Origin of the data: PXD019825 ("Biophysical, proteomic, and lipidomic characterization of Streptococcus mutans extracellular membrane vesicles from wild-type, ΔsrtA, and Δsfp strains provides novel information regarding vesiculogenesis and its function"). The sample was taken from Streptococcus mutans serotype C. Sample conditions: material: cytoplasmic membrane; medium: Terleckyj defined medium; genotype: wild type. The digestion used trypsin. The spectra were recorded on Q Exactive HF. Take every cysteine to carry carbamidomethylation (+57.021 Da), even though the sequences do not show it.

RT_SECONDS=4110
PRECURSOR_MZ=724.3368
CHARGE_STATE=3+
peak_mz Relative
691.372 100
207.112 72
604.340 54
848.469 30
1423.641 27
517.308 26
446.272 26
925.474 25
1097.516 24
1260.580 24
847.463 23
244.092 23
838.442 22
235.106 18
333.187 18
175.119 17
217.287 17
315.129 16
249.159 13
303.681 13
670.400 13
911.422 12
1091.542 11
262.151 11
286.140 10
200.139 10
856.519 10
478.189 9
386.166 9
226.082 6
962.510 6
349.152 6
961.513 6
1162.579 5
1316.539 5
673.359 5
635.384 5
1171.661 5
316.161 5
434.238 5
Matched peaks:
y(1) 175.119
y(2) 262.151
y(3) 333.187
y(4) 446.272
y(5) 517.308
y(6) 604.340
y(7) 691.372
y(8) 838.442
y(9) 925.474
y(11) 1097.516
y(12) 1260.580
y(13) 1423.641
b(2) 235.106
b(3) 349.152
b(4) 478.189
b(8) 911.422
y(3)-NH3 316.161
y(7)-H2O 673.359
b(12)-NH3 1316.539
a(2) 207.112
internal AK 200.139
internal NE-H2O 226.082
internal NE 244.092
internal NEA 315.129
internal NEAA 386.166
internal AAKY 434.238
Best match: AYNEAAKYYGDSFSSALASR
Reliability: 99%
Modifications: none
Monoisotopic mass: 2169.9967 Da
Precursor error: -3.7 ppm
Backbone bonds with an ion: 15 of 19
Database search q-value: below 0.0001
From protein: Foldase protein PrsA (prsA, Q8CVC6)
Protein's organism: Streptococcus mutans
Precursor neutral mass: 2169.989 Da
Residues whose order the peaks leave open: A1-Y2, A5-K7, G10-D11